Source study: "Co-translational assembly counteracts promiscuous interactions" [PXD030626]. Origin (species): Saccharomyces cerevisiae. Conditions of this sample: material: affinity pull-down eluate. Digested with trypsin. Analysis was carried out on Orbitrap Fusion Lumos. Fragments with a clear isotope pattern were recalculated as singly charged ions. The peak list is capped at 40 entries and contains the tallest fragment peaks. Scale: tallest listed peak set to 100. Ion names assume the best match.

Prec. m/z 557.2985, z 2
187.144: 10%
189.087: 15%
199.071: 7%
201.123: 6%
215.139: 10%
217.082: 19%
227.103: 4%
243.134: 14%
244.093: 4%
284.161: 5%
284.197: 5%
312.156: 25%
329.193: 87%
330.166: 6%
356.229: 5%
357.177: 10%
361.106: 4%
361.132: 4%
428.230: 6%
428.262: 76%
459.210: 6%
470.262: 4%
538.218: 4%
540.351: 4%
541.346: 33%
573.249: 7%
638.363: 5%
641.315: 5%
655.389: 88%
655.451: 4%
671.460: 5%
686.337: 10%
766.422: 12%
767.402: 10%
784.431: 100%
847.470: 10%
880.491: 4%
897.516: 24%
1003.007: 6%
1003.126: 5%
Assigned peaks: 329.193 is y3; 428.262 is y4; 541.346 is y5; 655.389 is y6; 784.431 is y7; 897.516 is y8; 217.082 is b2; 330.166 is b3; 459.210 is b4; 573.249 is b5; 686.337 is b6; 638.363 is y6-NH3; 766.422 is y7-H2O; 880.491 is y8-NH3; 199.071 is b2-H2O; 312.156 is b3-H2O; 189.087 is a2; 187.144 is int(TI-CO); 215.139 is int(TI); 243.134 is int(IE); 244.093 is int(EN); 357.177 is int(IEN); 470.262 is int(IENI)
Rank 1: DTIENIVPGR
Match probability: 0.99
PTMs: none
Chemical formula: C47H80N14O17
Protein: rRNA biogenesis protein RRP5 (RRP5, Q05022)
Location: 687-696
Protein's organism: Saccharomyces cerevisiae
Precursor neutral mass: 1112.582 Da